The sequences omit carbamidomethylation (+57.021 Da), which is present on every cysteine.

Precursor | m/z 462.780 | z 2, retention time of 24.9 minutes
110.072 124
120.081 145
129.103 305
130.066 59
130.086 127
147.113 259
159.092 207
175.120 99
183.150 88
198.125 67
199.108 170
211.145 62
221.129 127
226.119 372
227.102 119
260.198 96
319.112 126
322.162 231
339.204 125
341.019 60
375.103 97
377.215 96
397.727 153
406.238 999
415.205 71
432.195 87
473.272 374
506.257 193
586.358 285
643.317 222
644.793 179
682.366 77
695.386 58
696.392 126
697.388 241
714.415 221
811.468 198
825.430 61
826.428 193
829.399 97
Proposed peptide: IPQLPASAK - confident
Molecular formula: C42H73N11O12 | Intensity explained: 55% | Measured neutral mass: 923.545 Da | Order taken from the database: P5-A8
Labelled peaks:
y8 2+ 406.238
y5 473.272
int PQ 226.119
y1-H2O 129.103
y6 586.358
y1 147.113
y7-NH3 697.388
y7 714.415
y8 811.468
y8-NH3 2+ 397.727
y1-NH3 130.086
b3 339.204
a2 183.150
int PQ-CO 198.125
b2 211.145

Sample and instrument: Taxon: Arabidopsis thaliana. Digested with trypsin. The instrument was Orbitrap Exploris 240, and the fragmentation method was HCD.